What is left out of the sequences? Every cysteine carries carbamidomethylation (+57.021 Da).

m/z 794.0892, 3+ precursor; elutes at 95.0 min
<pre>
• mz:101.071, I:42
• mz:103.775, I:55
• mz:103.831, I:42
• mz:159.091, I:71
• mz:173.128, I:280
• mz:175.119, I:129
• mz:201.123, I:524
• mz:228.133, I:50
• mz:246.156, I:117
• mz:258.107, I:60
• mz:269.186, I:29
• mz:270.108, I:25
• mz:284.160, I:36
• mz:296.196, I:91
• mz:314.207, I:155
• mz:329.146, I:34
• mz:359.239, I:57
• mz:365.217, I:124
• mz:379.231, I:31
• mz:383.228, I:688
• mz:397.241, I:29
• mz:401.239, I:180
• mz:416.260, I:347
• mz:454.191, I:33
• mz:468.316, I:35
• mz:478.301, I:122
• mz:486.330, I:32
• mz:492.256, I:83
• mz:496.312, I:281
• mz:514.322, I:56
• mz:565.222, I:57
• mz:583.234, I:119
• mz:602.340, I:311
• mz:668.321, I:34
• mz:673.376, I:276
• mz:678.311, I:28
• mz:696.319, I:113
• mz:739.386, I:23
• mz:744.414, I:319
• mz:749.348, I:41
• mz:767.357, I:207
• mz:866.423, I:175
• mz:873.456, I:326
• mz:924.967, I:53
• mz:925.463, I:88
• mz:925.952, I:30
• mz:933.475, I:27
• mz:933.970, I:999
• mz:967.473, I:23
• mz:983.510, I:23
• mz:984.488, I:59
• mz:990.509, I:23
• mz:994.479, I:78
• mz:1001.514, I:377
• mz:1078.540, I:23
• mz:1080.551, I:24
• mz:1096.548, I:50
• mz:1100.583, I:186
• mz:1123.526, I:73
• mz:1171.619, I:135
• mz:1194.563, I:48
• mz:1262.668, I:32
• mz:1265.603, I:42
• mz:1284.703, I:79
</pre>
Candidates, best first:
1. TVISIPN(+0.98)GPSELAVQEAAWGLAR (confidence 95%)
Modified residues: deamidation on N7
Chemical formula: C106H170N28O34
Calculated mass: 2379.2434 Da
Intensity explained: 82%
Bonds covered: 16 of 22
From protein: Fructose-bisphosphate aldolase (AXG93_4542s1060, A0A176W271)
Measured neutral mass: 2379.246 Da
Order not fixed by the main ion series: T1-V2, P6-E11
Annotation: 175.119 (y1) | 246.156 (y2) | 359.239 (y3) | 416.260 (y4) | 602.340 (y5) | 673.376 (y6) | 744.414 (y7) | 873.456 (y8) | 1001.514 (y9) | 1100.583 (y10) | 1171.619 (y11) | 1284.703 (y12) | 933.970 (y18 2+) | 990.509 (y19 2+) | 201.123 (b2) | 314.207 (b3) | 401.239 (b4) | 514.322 (b5) | 1096.548 (b11) | 983.510 (y9-H2O) | 984.488 (y9-NH3) | 492.256 (y9-H2O 2+) | 924.967 (y18-H2O 2+) | 925.463 (y18-NH3 2+) | 296.196 (b3-H2O) | 383.228 (b4-H2O) | 496.312 (b5-H2O) | 1078.540 (b11-H2O) | 1262.668 (b13-H2O) | 173.128 (a2) | 486.330 (a5) | 228.133 (internal VQ) | 258.107 (internal QE) | 270.108 (internal PN(+0.98)G) | 329.146 (internal QEA) | 454.191 (internal PN(+0.98)GPS) | 583.234 (internal PN(+0.98)GPSE) | 101.071 (imm(Q)) | 159.091 (imm(W))

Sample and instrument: This sample is of Marchantia polymorpha origin. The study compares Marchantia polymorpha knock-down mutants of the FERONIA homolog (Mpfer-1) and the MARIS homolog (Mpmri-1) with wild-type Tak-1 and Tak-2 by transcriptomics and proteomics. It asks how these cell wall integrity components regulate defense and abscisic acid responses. Sample details: run type: fraction series; material: thallus with rhizoids; pooled conditions: Tak-1, Tak-2, Mpfer-1, Mpmri-1; extract: strong cation exchange fractionation; fraction: SCX fraction 6. The protein sample was treated with trypsin for digestion. The instrument was Q Exactive Plus, and the fragmentation method was HCD.